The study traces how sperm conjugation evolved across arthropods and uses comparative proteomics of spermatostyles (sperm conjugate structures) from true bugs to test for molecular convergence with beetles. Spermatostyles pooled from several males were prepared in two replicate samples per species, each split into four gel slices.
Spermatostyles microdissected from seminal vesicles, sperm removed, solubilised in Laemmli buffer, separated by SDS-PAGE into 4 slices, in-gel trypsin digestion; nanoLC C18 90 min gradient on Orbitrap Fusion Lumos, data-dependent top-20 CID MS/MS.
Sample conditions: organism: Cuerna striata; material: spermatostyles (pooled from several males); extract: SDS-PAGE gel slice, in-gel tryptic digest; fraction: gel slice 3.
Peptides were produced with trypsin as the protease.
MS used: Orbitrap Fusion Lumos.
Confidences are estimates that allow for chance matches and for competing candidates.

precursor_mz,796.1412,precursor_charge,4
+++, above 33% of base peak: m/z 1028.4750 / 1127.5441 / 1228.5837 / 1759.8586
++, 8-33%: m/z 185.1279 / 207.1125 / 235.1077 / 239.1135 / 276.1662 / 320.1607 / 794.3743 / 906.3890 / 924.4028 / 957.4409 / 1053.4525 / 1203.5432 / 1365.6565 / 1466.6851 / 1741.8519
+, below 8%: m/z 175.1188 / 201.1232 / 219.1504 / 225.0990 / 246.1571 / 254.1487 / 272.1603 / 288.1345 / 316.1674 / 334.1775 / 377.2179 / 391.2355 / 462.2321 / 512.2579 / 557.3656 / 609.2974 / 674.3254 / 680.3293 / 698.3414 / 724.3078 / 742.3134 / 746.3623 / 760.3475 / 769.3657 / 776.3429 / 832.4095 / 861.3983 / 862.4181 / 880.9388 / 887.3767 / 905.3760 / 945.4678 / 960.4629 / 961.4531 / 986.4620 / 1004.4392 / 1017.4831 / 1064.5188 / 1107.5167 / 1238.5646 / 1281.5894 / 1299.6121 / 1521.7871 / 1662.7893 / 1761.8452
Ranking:
  LASFVYGVMSHTEPPVTHTVAYNFQETR, 0.99
Mods: none; Bonds covered: 14 of 27; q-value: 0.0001; Observed mass: 3180.536 Da; Order not shown by the fragments: L1-A2, F4-M9, S10-E13, P14-V16, F24-E26
Ions assigned: y1 175.12, b2 185.13, VT internal 201.12, SF-CO internal 207.11, SH internal 225.10, SF internal 235.11, HT internal 239.11, b3-H2O 254.15, b3 272.16, y2 276.17, GVM internal 288.13, VYG internal 320.16, SFV internal 334.18, y11-H2O++ 674.33, y5 680.33, y6 794.37, y7 957.44, y17-H2O++ 986.46, y8 1028.48, y19++ 1107.52, y9 1127.54, y10 1228.58, y11 1365.66, y12 1466.69, y15-H2O 1741.85, y15 1759.86